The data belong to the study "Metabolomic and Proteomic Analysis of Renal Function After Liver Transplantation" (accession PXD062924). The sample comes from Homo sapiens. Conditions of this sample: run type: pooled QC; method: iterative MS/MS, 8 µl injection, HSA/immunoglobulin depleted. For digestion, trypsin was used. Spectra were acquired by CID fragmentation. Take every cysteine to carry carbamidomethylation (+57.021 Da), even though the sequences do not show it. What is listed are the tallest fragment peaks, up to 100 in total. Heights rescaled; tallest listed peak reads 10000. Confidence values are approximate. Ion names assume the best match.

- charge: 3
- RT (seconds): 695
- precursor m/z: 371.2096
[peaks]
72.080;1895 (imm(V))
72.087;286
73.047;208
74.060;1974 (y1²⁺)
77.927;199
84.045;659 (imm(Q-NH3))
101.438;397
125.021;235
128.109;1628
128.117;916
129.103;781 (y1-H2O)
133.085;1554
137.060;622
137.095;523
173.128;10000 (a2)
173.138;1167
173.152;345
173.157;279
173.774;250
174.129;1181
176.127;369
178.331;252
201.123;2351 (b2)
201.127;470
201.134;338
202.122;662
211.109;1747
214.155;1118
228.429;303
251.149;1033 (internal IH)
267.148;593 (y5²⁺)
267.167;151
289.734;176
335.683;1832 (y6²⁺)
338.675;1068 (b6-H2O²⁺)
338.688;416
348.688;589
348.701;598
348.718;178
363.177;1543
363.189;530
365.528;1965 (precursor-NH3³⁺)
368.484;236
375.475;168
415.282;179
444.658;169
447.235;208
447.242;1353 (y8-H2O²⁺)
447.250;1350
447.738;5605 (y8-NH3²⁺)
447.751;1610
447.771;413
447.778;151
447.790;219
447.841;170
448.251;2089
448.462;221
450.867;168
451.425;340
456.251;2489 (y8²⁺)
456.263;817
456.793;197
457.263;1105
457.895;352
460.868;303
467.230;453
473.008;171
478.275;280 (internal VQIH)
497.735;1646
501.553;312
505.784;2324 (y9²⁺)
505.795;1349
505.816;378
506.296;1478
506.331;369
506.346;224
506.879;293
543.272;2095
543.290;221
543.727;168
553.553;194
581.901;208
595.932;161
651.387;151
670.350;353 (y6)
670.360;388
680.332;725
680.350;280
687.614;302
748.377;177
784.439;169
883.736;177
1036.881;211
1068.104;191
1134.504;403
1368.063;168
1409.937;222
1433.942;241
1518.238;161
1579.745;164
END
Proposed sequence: TVQIHDITGK (prob. 50%); else TVQKYPTFK (prob. 5%)
Observed mass: 1110.607 Da